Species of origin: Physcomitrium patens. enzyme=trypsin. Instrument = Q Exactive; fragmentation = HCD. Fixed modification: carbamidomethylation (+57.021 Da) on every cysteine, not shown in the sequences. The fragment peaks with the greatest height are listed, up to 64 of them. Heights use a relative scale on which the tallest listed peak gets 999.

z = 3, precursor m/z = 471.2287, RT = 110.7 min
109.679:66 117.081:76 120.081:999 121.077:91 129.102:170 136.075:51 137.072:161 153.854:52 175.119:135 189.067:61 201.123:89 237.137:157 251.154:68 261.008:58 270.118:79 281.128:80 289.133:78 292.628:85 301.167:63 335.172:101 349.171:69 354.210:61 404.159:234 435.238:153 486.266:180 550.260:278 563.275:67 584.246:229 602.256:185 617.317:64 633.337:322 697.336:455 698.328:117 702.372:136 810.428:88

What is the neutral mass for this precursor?
Neutral mass = 3 × (m/z − 1.00728) = 1410.664 Da.

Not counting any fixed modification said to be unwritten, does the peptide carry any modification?
Yes. To report: oxidation on M9.

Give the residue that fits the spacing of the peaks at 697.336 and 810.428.
The observed gap, 113.092, agrees with the residue mass of leucine or isoleucine (L/I), 113.084.

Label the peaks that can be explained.
175.12 y1+ +R; 435.24 y3+ +M[Oxidation]L; 550.26 y4+ +D; 697.34 y5+ +F; 349.17 y5++; 810.43 y6+ +L; 289.13 b2+ +CK; 404.16 b3+ +D; 602.26 b5+ +PT; 486.27 y4-CH4SO+; 633.34 y5-CH4SO+; 617.32 y10-H2O++; 584.25 b5-H2O+; 292.63 b5-H2O++; 698.33 b6-NH3+; 120.08 immonium F

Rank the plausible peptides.
CKDPTLFDM[Oxidation]LR
Posterior probability: 99%
Alternatives: -

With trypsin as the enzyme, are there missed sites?
The chain stayed uncut after K2, which makes 1.

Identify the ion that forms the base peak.
You are looking at immonium F at m/z 120.081, which corresponds to the immonium ion of phenylalanine.

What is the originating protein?
Methyltransferase type 11 domain-containing protein (LOC112275691, A0A2K1IK52), residues 292 to 302.